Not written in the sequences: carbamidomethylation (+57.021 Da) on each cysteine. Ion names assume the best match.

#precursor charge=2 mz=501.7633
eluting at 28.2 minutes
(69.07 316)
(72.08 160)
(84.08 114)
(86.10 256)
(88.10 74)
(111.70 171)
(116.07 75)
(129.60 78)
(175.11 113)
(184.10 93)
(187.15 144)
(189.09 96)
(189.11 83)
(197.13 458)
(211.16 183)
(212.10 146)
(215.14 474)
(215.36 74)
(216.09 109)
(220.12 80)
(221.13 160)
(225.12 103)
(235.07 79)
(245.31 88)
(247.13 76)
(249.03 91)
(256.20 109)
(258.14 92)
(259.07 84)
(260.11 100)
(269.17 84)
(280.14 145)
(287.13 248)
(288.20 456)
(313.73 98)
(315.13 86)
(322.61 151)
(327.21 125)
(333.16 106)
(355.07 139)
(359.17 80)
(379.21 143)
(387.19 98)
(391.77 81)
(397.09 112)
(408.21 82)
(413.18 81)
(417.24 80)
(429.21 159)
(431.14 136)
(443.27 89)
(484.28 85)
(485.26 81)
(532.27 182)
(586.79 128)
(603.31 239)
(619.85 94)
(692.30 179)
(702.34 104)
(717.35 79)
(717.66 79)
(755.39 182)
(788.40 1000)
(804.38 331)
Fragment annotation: {"288.20": "y_2", "417.24": "y_3", "532.27": "y_4", "603.31": "y_5", "717.35": "y_6", "359.17": "y_6++", "788.40": "y_7", "215.14": "b_2", "197.13": "b_2-H2O", "187.15": "a_2", "287.13": "int. TAN", "86.10": "immonium L/I"}
Assignment: ITANADELR
Confidence: 99%
Mods: none
Chemical formula: C41H71N13O16
Precursor error: -2.1 ppm
Matched intensity: 38%
Backbone bonds with an ion: 6 of 8
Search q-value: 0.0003
Source protein: Apolipoprotein A-IV (APOA4, M3W955)

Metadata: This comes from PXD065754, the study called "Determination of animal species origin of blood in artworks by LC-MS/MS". Proteins were digested with trypsin. The instrument was timsTOF HT.